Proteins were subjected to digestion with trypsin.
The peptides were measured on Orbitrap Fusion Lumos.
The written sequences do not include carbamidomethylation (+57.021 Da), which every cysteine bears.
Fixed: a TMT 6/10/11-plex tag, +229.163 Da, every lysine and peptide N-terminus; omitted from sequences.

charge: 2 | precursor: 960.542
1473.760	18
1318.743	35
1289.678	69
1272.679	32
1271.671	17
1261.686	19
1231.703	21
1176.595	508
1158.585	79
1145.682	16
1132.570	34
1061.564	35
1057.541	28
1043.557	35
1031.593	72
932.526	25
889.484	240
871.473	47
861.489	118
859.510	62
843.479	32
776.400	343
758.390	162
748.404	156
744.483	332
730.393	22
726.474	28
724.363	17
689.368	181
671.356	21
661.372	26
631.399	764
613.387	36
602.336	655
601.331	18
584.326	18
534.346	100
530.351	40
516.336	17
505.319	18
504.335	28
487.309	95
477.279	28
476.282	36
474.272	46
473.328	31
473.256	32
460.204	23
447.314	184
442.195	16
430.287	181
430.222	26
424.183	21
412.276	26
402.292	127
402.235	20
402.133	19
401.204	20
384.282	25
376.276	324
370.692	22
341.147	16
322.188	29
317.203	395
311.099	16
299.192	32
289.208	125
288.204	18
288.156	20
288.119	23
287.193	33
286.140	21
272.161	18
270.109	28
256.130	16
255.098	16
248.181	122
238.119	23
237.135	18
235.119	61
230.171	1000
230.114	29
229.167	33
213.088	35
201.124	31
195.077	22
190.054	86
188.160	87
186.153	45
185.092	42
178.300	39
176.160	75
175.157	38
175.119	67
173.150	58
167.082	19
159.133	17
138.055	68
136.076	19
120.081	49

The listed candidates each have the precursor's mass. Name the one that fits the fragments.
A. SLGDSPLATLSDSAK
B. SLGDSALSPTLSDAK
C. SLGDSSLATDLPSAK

Option C. Matches (b and y ions) = 11 for A, 10 for B and 20 for C.

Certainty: 99%
Marked peaks: int PS-H2O at 167.082 | int PS at 185.092 | int SL at 201.124 | intact tag at 230.171 | int PSA-H2O at 238.119 | int PSA at 256.130 | int ATD-H2O at 270.109 | int SLA at 272.161 | int LGD at 286.140 | int ATD at 288.119 | int SSL at 288.156 | a1 at 289.208 | b1 at 317.203 | y1 at 376.276 | int LATD at 401.204 | a2 at 402.292 | b2-H2O at 412.276 | b2 at 430.287 | y2 at 447.314 | b3 at 487.309 | y3-H2O at 516.336 | y3 at 534.346 | b4-H2O at 584.326 | b4 at 602.336 | y4-H2O at 613.387 | y4 at 631.399 | a5 at 661.372 | b5-H2O at 671.356 | b5 at 689.368 | y5-H2O at 726.474 | y5 at 744.483 | a6 at 748.404 | b6-H2O at 758.390 | b6 at 776.400 | y6 at 859.510 | a7 at 861.489 | b7-H2O at 871.473 | b7 at 889.484 | y8 at 1031.593 | b9-H2O at 1043.557 | b9 at 1061.564 | b10-H2O at 1158.585 | b10 at 1176.595 | y10 at 1231.703 | a11 at 1261.686 | b11-H2O at 1271.671 | b11 at 1289.678 | y11 at 1318.743 | b13 at 1473.760